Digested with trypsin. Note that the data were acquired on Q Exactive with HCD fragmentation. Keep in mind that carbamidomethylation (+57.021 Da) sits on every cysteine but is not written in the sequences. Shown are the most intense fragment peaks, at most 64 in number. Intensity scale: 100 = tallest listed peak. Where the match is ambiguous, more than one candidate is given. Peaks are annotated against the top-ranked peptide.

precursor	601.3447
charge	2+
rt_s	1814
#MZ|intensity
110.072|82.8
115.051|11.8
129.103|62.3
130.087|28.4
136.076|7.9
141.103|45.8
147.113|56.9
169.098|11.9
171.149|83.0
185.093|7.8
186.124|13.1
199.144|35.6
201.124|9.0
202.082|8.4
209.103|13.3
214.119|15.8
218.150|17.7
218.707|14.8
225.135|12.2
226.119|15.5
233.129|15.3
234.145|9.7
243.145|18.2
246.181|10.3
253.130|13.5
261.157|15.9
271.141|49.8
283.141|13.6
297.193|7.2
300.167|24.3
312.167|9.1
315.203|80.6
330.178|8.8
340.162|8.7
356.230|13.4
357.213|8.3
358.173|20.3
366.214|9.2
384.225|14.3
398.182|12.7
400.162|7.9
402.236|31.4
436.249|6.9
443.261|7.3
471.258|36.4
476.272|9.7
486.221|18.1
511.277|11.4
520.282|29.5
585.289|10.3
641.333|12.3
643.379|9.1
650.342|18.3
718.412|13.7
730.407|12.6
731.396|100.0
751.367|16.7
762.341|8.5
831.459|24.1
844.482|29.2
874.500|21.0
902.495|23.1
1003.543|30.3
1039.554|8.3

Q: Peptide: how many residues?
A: The peptide has 10 residues.

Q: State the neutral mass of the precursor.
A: 1200.675 Da. Working: subtract the proton mass 1.00728 from the m/z, then multiply by 2.

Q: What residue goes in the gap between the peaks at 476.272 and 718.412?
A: The observed gap, 242.140, agrees with the residue mass of lysine (K) with a diglycine remnant of ubiquitin, 242.138.

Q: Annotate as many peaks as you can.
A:
y1+: 147.113
y2+: 234.145
y4+: 476.272
y5+: 718.412
y7+: 874.500
y8+: 1003.543
b2+: 199.144
y1-H2O+: 129.103
y1-NH3+: 130.087
a2+: 171.149
internal VK(gg)E: 471.258

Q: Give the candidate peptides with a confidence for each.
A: VVEGVK(gg)ELSK
Estimated confidence: near certain

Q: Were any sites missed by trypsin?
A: Zero missed sites.

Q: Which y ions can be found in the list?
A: y1, y2, y4, y5, y7 and y8.

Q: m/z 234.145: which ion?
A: At m/z 234.145: y2+, corresponding to the last 2 residues (SK), charge 1+.